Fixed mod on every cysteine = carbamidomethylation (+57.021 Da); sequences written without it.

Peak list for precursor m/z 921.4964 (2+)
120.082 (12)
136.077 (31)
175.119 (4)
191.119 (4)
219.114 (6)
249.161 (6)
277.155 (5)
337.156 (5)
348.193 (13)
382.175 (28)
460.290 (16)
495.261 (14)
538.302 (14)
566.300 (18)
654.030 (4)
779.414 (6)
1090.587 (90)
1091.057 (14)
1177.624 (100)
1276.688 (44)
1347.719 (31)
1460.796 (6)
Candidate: AFYLAVSPTLFGDIATR
ID confidence: 99%
Mods: none
Formula: C87H132N20O24
Theoretical neutral mass: 1840.9723 Da
Precursor mass error: +3.2 ppm
Intensity explained: 95%
Cleavages seen: 9 of 16
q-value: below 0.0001
Protein's organism: Brucella abortus
Peak labels: 175.119 is y1 | 460.290 is y4 | 779.414 is y7 | 1090.587 is y10 | 1177.624 is y11 | 1276.688 is y12 | 1347.719 is y13 | 1460.796 is y14 | 219.114 is b2 | 382.175 is b3 | 495.261 is b4 | 566.300 is b5 | 191.119 is a2 | 538.302 is a5 | 249.161 is YL-CO internal | 277.155 is YL internal | 348.193 is YLA internal | 120.082 is Imm-F | 136.077 is Imm-Y

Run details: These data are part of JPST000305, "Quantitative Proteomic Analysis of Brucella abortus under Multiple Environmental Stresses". The sample was taken from Brucella abortus. Proteolysis was carried out with trypsin. Measurements were performed with Q Exactive as the instrument.